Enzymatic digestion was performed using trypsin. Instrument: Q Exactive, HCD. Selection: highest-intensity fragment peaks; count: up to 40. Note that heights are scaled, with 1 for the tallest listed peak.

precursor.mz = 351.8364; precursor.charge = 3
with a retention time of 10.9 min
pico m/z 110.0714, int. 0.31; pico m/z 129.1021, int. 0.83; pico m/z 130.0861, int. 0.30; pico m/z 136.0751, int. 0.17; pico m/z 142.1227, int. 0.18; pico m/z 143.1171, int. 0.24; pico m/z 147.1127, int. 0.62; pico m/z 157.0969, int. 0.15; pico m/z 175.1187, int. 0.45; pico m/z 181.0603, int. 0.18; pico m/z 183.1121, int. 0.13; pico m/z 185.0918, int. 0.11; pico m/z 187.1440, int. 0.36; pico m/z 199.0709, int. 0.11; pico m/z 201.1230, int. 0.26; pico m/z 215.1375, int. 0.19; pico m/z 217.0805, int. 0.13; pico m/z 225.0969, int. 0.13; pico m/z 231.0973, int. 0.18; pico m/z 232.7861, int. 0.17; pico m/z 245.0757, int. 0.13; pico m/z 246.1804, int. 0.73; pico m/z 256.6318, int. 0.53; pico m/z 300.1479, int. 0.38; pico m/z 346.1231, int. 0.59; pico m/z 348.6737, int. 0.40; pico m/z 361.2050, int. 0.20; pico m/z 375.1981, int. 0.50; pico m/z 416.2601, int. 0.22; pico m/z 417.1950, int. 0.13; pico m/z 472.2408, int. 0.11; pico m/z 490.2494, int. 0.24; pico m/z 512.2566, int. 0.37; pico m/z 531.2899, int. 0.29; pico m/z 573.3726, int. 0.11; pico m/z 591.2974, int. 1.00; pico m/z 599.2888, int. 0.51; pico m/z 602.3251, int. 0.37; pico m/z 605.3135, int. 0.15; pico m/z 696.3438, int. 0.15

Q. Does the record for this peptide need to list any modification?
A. No modifications to list.

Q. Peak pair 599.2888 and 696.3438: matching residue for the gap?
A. Difference 97.0550, in line with proline (P) (residue mass 97.0528).

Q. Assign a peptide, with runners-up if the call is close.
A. {"EDLPSHAER": "99%"}

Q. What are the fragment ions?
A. 110.0714: H immonium, 175.1187: y1, 217.0805: a2, 232.7861: y6 3+, 245.0757: b2, 256.6318: y4 2+, 300.1479: y5 2+, 348.6737: y6 2+, 375.1981: y3, 512.2566: y4, 599.2888: y5, 696.3438: y6